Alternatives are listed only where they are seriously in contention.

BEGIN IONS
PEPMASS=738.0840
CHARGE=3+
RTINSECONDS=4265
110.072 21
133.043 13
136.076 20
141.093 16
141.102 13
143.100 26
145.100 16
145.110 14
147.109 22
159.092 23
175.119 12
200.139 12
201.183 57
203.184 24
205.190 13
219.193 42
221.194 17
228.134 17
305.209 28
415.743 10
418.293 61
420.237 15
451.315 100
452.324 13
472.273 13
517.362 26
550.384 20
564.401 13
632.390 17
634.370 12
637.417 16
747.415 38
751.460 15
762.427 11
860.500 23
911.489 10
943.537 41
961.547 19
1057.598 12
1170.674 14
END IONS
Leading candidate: (+304.21)-IVDDLTINLC(+57.02)NSVK(+304.21)
Conf.: 99%
Modifications: an iTRAQ 8-plex tag on the N-terminus, carbamidomethylation on C10 and an iTRAQ 8-plex tag on K14
Elemental formula: C82[13C]14H166N24[15N]2O30S
Calculated mass: 2211.2394 Da
Explained intensity: 50%
Backbone bonds with an ion: 11 of 13
Protein match: Collagen alpha-1(XII) chain (COL12A1, Q99715)
Protein positions: 1367-1380
Protein's organism: Homo sapiens
Residues whose order the peaks leave open: I7-L9
Peak annotations: y1 451.315, b1 418.293, b6-H2O 943.537, b4 747.415, intact tag 305.209, b2 517.362, b5 860.500, y2 550.384, b6 961.547, internal IN 228.134, b3 632.390, y3 637.417, y4 751.460, immonium C(cam) 133.043, internal IN-CO 200.139, y5 911.489

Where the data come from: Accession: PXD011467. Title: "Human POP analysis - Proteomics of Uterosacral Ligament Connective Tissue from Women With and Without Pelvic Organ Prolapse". The sample under study is from Homo sapiens. Proteins were digested with trypsin. Spectra were acquired on Q Exactive.